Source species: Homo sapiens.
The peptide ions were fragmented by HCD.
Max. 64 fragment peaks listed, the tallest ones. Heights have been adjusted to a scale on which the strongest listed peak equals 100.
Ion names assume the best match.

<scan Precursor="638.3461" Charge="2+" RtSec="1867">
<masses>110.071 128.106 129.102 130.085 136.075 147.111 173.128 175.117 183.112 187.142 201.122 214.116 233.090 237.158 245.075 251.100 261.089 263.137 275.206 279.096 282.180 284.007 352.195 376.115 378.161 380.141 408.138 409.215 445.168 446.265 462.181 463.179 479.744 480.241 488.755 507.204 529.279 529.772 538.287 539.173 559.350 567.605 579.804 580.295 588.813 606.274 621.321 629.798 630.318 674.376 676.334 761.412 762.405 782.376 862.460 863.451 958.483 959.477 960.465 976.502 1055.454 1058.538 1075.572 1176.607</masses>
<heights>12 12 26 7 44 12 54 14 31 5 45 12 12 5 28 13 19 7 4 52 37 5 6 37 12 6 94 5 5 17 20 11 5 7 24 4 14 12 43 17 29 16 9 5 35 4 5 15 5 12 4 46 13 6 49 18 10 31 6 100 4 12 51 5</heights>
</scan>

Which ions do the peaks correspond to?
y(1)-H2O: 129.102
y(1)-NH3: 130.085
y(1): 147.111
a(2): 173.128
b(2)-H2O: 183.112
b(2): 201.122
int(VN): 214.116
y(2): 275.206
b(3)-H2O: 282.180
y(4): 446.265
y(9)-H2O++: 479.744
y(9)-NH3++: 480.241
y(9)++: 488.755
y(10)-H2O++: 529.279
y(10)-NH3++: 529.772
y(10)++: 538.287
y(5): 559.350
y(11)-H2O++: 579.804
y(11)-NH3++: 580.295
y(11)++: 588.813
y(6): 674.376
y(7): 761.412
y(8): 862.460
y(9)-H2O: 958.483
y(9)-NH3: 959.477
y(9): 976.502
y(10)-NH3: 1058.538
y(10): 1075.572
y(11): 1176.607

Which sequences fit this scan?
{"VTVNTSDLGNKK": 0.99}

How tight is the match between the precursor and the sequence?
The expected m/z is 638.3488, making the error -4.2 ppm.

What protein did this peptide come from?
Inositol 1,4,5-trisphosphate-gated calcium channel ITPR1 (ITPR1, Q14643), residues 1883 to 1894.

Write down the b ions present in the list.
b2.

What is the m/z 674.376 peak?
The signal at m/z 674.376 corresponds to y(6), namely the last 6 residues (DLGNKK), charge 1+.